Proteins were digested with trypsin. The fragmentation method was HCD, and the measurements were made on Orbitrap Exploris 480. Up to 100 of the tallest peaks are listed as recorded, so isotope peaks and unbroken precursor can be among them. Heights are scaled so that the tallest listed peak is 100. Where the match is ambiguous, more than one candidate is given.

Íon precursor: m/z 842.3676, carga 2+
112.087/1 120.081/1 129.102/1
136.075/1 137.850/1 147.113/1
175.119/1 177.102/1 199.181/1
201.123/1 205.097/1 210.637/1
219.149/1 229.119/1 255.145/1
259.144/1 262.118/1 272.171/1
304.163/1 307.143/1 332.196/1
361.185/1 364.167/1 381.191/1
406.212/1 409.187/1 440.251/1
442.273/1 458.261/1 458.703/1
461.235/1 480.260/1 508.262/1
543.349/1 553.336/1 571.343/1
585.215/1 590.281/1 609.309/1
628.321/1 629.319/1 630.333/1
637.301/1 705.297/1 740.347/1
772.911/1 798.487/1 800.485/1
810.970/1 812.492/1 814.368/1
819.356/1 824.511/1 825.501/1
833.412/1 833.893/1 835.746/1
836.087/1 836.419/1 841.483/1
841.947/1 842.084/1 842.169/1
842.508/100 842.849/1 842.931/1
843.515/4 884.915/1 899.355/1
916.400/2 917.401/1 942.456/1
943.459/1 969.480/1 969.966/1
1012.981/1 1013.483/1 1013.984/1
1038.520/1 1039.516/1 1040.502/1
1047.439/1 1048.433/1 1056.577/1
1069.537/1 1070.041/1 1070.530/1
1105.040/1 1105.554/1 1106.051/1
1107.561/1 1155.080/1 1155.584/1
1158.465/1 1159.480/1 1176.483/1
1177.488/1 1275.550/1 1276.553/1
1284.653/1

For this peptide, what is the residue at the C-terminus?
Lysine, K.

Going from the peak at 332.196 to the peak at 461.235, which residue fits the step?
Gap 129.039: glutamate (E), residue mass 129.043.

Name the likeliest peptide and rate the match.
GFGFVEMPNDEEGQK
Confidence in the match: 0.99

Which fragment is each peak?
[(120.081, "imm. F"), (129.102, "y1-H2O"), (147.113, "y1"), (177.102, "a2"), (205.097, "b2"), (262.118, "b3"), (304.163, "int GFV"), (332.196, "y3"), (381.191, "a4"), (409.187, "b4"), (458.703, "y8(2+)"), (461.235, "y4"), (585.215, "int PNDEE"), (590.281, "y5"), (637.301, "b6"), (705.297, "y6"), (819.356, "y7"), (916.400, "y8"), (917.401, "y8+i"), (1047.439, "y9"), (1048.433, "y9+i"), (1158.465, "y10-H2O"), (1176.483, "y10"), (1177.488, "y10+i"), (1275.550, "y11"), (1276.553, "y11+i")]